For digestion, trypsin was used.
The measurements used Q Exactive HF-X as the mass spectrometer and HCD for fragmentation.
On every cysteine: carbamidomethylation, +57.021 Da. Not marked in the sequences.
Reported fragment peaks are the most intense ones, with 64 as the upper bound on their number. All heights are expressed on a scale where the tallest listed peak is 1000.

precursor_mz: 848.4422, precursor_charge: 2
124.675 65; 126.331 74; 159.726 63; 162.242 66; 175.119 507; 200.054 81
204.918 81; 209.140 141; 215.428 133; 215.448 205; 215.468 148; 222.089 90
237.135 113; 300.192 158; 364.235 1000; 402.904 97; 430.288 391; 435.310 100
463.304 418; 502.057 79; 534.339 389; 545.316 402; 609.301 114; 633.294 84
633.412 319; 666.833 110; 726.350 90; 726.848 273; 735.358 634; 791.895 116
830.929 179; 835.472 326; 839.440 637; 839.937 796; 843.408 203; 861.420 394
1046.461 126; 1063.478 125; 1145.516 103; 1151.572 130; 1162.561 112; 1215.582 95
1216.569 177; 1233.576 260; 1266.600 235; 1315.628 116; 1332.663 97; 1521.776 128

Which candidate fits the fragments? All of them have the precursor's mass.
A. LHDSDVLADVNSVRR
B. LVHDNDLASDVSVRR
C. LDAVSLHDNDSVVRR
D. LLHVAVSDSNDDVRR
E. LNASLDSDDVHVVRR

Answer: D
A count of matched b and y ions gives 5 for A, 5 for B, 5 for C, 19 for D and 5 for E.

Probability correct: 99%
Peaks accounted for: y1+ (175.119), int(HV-CO) (209.140), int(HV) (237.135), b3+ (364.235), y3+ (430.288), a4+ (435.310), b4+ (463.304), b5+ (534.339), y4+ (545.316), b6+ (633.412), y12++ (666.833), y13-H2O++ (726.350), y13-NH3++ (726.848), y13++ (735.358), y14++ (791.895), b8+ (835.472), prec-H2O++ (839.440), prec-NH3++ (839.937), y7-H2O+ (843.408), y7+ (861.420), y9-NH3+ (1046.461), y9+ (1063.478), y10-NH3+ (1145.516), b11+ (1151.572), y10+ (1162.561), y11-H2O+ (1215.582), y11-NH3+ (1216.569), y11+ (1233.576), b12+ (1266.600), y12-NH3+ (1315.628), y12+ (1332.663), b14+ (1521.776)